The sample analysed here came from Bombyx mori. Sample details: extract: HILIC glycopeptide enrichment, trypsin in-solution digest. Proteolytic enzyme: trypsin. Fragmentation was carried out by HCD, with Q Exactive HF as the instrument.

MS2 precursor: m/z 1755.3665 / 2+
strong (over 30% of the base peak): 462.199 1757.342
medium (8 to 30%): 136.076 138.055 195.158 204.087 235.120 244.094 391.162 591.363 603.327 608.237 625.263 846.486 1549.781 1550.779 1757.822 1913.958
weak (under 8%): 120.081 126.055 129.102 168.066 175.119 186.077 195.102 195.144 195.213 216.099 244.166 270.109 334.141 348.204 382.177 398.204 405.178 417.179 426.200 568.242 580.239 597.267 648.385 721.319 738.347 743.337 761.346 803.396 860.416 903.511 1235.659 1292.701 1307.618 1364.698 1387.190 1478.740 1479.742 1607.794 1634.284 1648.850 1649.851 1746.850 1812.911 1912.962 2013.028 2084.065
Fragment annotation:
120.081	F immonium
129.102	y1-H2O
136.076	Y immonium
216.099	a2
244.094	b2
244.166	y2
270.109	internal GPD
348.204	internal PHI
382.177	internal FAY
391.162	b3
462.199	b4
591.363	y5
597.267	a5
603.327	internal PSAPHI
625.263	b5
738.347	b6
846.486	y8
1235.659	y12
1364.698	y13
1478.740	y14
1479.742	y14 iso1
1549.781	y15
1550.779	y15 iso1
1648.850	y16
1649.851	y16 iso1
1746.850	p-NH3^2+
1912.962	y18
1913.958	y18 iso1
Likeliest peptide: (+57.02)-GEFAYIGPDGVTYAVTYVANEGGFQPSAPHIPK
Chance of being right: 40%
Observed mass: 3508.718 Da